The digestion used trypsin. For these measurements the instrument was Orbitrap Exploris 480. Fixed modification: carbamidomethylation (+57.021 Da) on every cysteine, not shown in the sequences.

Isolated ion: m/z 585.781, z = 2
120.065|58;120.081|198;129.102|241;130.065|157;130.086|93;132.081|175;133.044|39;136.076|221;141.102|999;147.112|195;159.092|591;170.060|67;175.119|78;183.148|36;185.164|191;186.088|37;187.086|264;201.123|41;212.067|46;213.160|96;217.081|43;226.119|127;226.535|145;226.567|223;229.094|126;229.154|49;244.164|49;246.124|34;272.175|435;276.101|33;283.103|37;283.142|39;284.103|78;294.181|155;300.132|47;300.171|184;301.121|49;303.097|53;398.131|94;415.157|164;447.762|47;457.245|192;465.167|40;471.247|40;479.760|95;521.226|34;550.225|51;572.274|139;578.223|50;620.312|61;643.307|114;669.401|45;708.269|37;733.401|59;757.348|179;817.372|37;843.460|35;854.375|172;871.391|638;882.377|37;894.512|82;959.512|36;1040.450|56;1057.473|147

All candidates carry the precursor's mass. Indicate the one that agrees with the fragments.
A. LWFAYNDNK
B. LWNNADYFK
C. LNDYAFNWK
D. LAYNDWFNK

Answer B: LWNNADYFK. b and y ion matches: 4 for A, 9 for B, 2 for C and 2 for D.

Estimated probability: 99%
Interpreted peaks: 120.081 is immonium F; 129.102 is y1-H2O; 130.086 is y1-NH3; 136.076 is immonium Y; 147.112 is y1; 159.092 is immonium W; 186.088 is NA internal; 229.094 is NN internal; 272.175 is a2; 294.181 is y2; 300.132 is NNA internal; 300.171 is b2; 415.157 is NNAD internal; 457.245 is y3; 572.274 is y4; 643.307 is y5; 757.348 is y6; 854.375 is y7-NH3; 871.391 is y7; 1040.450 is y8-NH3; 1057.473 is y8